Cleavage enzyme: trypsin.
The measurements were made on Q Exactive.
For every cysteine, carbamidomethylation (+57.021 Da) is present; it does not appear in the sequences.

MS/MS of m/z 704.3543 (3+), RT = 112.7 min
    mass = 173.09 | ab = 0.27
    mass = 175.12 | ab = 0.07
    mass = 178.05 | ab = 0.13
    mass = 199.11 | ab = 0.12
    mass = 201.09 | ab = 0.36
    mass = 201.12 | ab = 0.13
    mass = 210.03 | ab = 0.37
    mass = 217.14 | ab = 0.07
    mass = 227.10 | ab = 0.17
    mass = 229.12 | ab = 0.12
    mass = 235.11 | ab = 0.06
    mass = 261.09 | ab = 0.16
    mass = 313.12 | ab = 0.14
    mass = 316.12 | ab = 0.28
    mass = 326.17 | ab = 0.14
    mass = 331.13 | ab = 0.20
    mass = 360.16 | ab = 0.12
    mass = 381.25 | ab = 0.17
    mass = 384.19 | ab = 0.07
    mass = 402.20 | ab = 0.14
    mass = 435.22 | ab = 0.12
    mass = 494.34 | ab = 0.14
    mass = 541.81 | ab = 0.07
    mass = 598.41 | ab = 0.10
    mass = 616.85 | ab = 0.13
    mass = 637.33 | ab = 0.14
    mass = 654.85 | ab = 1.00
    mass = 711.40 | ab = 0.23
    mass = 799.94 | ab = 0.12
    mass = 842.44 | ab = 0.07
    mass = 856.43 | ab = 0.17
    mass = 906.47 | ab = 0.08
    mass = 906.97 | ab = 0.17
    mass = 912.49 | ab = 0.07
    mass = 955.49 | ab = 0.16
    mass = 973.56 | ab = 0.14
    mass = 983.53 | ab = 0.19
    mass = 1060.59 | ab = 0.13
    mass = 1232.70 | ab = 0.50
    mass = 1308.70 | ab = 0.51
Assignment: AGSDVEMIPEVANHLISSGGK
How sure: highly likely
Mods: none
Share of listed intensity explained: 37%
Bonds covered: 7 of 20
Measured neutral mass: 2110.041 Da
Stretches of unproven order: A1-D4, V5-M7, P9-E10, N13-I16, S17-K21
Interpreted peaks: b4-H2O (313.12) | int PEV (326.17) | b4 (331.13) | int VEM (360.16) | y5 (435.22) | y11++ (541.81) | y13++ (654.85) | y14++ (711.40) | y9 (912.49) | y10 (983.53) | y13 (1308.70)